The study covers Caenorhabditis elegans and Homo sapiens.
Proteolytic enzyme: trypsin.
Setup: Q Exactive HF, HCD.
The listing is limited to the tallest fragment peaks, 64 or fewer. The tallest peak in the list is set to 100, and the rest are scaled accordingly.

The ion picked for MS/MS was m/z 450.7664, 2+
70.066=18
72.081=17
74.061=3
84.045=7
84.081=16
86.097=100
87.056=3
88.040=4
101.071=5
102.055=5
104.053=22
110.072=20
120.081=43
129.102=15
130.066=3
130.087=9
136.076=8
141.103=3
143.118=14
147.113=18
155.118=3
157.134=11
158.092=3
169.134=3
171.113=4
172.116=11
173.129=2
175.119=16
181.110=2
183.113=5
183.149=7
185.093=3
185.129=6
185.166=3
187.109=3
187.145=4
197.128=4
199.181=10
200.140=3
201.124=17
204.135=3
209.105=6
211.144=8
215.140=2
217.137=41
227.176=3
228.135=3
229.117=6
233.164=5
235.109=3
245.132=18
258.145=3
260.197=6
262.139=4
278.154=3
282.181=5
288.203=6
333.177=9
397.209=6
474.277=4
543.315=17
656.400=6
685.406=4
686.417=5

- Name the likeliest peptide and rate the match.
  - MLLPLADK - 98%

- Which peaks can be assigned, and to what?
  147.113 [y1+], 262.139 [y2+], 333.177 [y3+], 543.315 [y5+], 656.400 [y6+], 245.132 [b2+], 129.102 [y1-H2O+], 130.087 [y1-NH3+], 217.137 [a2+], 157.134 [int LA-CO], 183.149 [int LP-CO], 185.129 [int LA], 199.181 [int LL-CO], 211.144 [int LP], 227.176 [int LL], 282.181 [int PLA], 397.209 [int PLAD], 70.066 [imm. P], 84.081 [imm. K-NH3], 86.097 [imm. L/I], 88.040 [imm. D], 104.053 [imm. M]

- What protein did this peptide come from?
  N-terminal acetyltransferase B complex subunit NAA25 homolog (cra-1, Q21986, Caenorhabditis elegans), residues 168 to 175.

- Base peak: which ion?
  The ion at m/z 86.097 is imm. L/I, corresponding to the immonium ion of leucine or isoleucine.

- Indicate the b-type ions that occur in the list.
  b2.